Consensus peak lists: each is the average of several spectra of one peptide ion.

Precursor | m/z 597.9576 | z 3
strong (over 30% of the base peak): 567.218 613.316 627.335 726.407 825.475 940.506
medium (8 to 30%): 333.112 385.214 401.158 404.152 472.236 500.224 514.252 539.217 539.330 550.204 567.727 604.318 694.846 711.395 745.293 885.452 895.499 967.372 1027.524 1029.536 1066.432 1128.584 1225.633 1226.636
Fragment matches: 385.21 y3+ +THK; 514.25 y4+ +E; 627.34 y5+ +I; 726.41 y6+ +V; 825.48 y7+ +V; 940.51 y8+ +D; 1027.52 y9+ +S; 1128.58 y10+ +T; 1225.63 y11+ +P; 613.32 y11++; 694.85 y12++ +Y; 333.11 b3+ +TC[+57.0215]A; 404.15 b4+ +A; 567.22 b5+ +Y; 967.37 b9+; 1066.43 b10+ +V; 604.32 y11-H2O++; 539.22 a5+; 401.16 int PTSD; 500.22 int PTSDV; 1226.64 y11+ isotope
Possible identities:
1. TC[+57.0215]AAYPTSDVVIETHK (0.99)
Modifications: carbamidomethylation on C2
Explained intensity: 85%
Protein: Ferredoxin-2, chloroplastic (FDX2, O80429)
Position in protein: 120-135
Protein's organism: Zea mays
Order not shown by the fragments: T1-A3, T14-K16

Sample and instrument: The sample derives from Zea mays. Precursors were fragmented using CID.